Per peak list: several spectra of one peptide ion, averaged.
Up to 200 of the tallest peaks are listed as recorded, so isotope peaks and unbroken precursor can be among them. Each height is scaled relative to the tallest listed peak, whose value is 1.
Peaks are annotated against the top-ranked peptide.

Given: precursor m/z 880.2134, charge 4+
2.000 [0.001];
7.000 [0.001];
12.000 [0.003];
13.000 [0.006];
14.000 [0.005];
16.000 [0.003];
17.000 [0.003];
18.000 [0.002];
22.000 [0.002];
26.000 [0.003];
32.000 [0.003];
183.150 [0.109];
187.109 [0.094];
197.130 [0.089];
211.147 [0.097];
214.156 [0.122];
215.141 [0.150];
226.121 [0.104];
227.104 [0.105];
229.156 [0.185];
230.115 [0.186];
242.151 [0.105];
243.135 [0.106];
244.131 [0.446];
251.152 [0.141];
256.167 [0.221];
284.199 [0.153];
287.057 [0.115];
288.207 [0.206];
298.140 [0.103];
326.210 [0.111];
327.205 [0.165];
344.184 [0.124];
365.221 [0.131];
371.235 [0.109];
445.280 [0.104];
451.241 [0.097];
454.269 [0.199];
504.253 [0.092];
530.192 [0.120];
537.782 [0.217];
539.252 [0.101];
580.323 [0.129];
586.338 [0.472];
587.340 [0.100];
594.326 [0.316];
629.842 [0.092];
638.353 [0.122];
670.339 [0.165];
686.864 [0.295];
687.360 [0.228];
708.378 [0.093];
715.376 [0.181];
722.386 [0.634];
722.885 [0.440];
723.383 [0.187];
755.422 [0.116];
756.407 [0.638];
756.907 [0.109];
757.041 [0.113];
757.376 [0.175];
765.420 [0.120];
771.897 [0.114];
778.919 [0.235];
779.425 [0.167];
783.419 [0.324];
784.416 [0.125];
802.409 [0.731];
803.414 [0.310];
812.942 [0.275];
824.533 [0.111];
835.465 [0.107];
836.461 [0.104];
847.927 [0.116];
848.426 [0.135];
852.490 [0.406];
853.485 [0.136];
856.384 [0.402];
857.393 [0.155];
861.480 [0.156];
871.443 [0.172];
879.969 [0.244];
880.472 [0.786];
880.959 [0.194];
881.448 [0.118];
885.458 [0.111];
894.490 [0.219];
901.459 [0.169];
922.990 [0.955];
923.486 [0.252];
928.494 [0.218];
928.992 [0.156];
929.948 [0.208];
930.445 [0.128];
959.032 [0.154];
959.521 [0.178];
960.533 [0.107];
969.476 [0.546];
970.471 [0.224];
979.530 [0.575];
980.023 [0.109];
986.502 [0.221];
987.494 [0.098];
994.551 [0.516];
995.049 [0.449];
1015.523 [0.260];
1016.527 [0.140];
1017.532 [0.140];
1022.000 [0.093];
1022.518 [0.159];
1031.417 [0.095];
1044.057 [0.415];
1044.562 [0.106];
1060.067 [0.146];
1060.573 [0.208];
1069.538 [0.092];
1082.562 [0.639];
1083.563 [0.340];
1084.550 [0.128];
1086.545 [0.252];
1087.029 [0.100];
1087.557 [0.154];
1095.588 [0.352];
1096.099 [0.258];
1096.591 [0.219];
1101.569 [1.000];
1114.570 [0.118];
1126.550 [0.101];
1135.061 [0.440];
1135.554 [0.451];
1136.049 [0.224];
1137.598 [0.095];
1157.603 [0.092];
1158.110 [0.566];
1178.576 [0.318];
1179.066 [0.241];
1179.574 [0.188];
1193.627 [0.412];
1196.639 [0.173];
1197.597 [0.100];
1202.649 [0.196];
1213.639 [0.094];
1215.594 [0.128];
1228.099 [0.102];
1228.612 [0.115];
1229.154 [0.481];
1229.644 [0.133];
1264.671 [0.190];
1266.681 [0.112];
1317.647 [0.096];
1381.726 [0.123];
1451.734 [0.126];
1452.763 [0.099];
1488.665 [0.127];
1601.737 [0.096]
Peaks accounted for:
- 802.409: y7+
- 994.551: b20++
- 586.338: y5+
- 995.049: b20++ M+1
- 1095.588: b22++
- 803.414: y7+ M+1
- 1015.523: y9+
- 1096.099: b22++ M+1
- 1086.545: y10+
- 1096.591: b22++ M+2
- 1060.573: b21++ M+1
- 715.376: y6+
- 959.521: b19++ M+1
- 757.376: y14-NH3++
- 959.032: b19++
- 1087.557: y10+ M+1
- 1060.067: b21++
- 1016.527: y9+ M+1
- 1017.532: y9+ M+2
- 1215.594: y11+
- 1381.726: y13-H2O+
- 824.533: b8+
- 1197.597: y11-H2O+
- 587.340: y5+ M+1
- 451.241: y8++
- 211.147: b2-NH3+
- 1069.538: y10-NH3+
Sequence: KVAEVILASPDNAIHSSIAAMALEANVSEPTVNR
Confidence: 0.90
Modifications: none
Formula: C151H253N43O51S
Matched intensity: 20%
Organism: Escherichia coli
Order not shown by the fragments: K1-A8, S9-A19, P30-R34

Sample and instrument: Derived from Escherichia coli. Fragmented using HCD.